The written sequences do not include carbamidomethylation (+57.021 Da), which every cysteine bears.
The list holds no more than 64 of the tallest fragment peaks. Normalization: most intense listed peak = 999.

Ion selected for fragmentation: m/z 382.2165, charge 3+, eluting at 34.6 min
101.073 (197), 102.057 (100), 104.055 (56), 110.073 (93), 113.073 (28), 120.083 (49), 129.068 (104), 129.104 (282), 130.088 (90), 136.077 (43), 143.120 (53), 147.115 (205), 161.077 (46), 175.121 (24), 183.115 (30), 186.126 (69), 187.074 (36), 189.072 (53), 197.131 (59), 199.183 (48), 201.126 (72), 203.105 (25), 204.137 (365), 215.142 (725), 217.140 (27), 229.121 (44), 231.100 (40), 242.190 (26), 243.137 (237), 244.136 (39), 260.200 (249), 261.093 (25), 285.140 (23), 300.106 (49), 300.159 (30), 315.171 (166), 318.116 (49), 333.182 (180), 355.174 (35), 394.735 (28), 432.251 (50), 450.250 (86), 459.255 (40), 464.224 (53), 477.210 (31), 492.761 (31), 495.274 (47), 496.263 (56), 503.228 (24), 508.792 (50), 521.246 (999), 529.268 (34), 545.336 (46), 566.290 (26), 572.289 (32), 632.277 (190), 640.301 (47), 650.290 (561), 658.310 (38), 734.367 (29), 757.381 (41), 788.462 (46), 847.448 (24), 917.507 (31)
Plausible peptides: {"GAVEDKLGDIK": 0.99}
Chemical formula: C49H85N13O18; Monoisotopic mass: 1143.6136 Da; Mass error: +12.3 ppm; Share of listed intensity explained: 24%; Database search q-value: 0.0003; Taxon: Carnobacterium divergens; Measured neutral mass: 1143.628 Da; Residues the ladder does not order: G1-A2, D5-K6, G8-D9
Assigned peaks:
101.073 197 a2
102.057 100 immonium E
104.055 56 ?
110.073 93 ?
113.073 28 ?
120.083 49 ?
129.068 104 b2
129.104 282 y1-H2O
130.088 90 y1-NH3
136.077 43 ?
143.120 53 ?
147.115 205 y1
161.077 46 ?
175.121 24 ?
183.115 30 ?
186.126 69 ?
187.074 36 ?
189.072 53 ?
197.131 59 ?
199.183 48 ?
201.126 72 ?
203.105 25 ?
204.137 365 ?
215.142 725 ?
217.140 27 ?
229.121 44 ?
231.100 40 ?
242.190 26 y2-H2O
243.137 237 ?
244.136 39 ?
260.200 249 y2
261.093 25 ?
285.140 23 ?
300.106 49 ?
300.159 30 ?
315.171 166 ?
318.116 49 ?
333.182 180 ?
355.174 35 ?
394.735 28 y7++
432.251 50 y4
450.250 86 y8-H2O++
459.255 40 y8++
464.224 53 ?
477.210 31 ?
492.761 31 ?
495.274 47 ?
496.263 56 ?
503.228 24 ?
508.792 50 y9++
521.246 999 ?
529.268 34 ?
545.336 46 y5
566.290 26 ?
572.289 32 ?
632.277 190 ?
640.301 47 ?
650.290 561 ?
658.310 38 ?
734.367 29 ?
757.381 41 ?
788.462 46 y7
847.448 24 ?
917.507 31 y8

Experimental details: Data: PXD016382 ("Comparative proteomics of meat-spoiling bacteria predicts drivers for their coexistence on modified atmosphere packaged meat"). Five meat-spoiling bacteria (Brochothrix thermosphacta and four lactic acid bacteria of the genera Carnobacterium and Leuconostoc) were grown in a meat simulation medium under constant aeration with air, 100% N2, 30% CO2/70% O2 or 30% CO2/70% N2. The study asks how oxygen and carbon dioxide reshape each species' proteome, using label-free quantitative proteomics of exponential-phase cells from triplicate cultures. Sample details: material: bacterial cells; medium: meat simulation medium; time: exponential growth phase. Protein cleavage by trypsin. Measured on Q Exactive HF-X (HCD).